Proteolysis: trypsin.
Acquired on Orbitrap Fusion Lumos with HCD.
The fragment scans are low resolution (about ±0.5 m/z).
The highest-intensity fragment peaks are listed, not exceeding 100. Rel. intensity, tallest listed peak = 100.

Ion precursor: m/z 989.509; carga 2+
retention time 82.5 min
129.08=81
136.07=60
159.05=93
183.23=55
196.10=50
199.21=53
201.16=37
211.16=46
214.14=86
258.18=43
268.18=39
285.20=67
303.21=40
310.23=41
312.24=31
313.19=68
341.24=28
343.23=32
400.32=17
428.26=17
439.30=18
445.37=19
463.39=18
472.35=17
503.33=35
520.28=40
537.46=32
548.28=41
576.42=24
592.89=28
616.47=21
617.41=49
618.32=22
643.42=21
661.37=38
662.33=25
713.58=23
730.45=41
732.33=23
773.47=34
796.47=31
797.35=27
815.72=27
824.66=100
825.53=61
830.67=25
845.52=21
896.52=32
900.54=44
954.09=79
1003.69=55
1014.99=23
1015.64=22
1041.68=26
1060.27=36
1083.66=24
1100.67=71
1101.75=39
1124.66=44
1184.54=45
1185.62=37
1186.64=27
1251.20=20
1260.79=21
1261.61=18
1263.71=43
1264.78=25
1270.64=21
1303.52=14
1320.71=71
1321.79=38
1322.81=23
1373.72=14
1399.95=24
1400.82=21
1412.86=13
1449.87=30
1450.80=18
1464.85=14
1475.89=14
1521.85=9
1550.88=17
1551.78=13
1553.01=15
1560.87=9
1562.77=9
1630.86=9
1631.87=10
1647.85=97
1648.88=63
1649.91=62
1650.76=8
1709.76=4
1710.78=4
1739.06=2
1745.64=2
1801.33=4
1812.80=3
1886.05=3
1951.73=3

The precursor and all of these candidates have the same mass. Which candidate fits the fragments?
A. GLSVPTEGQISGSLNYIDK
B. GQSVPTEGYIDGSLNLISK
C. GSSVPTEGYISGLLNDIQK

C. Tally of matched b and y ions: 1 for A, 2 for B and 13 for C.

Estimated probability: 99%
Fragment assignments: y4 (503.33) | y5 (617.41) | y6 (730.45) | y8 (900.54) | y10 (1100.67) | y11 (1263.71) | y12 (1320.71) | y13 (1449.87) | y14 (1550.88) | y15 (1647.85) | y15 2+ (824.66) | b5 (428.26) | b15 (1475.89) | y1-H2O (129.08) | y10-NH3 (1083.66) | y15-NH3 (1630.86) | b3-H2O (214.14) | b4-H2O (313.19) | a4 (303.21) | a5 (400.32) | a16 (1562.77) | immonium Y (136.07) | y5 isotope (618.32) | y10 isotope (1101.75) | y11 isotope (1264.78) | y12 isotope (1321.79) | y13 isotope (1450.80) | y14 isotope (1551.78) | y15-NH3 isotope (1631.87) | y15 isotope (1648.88)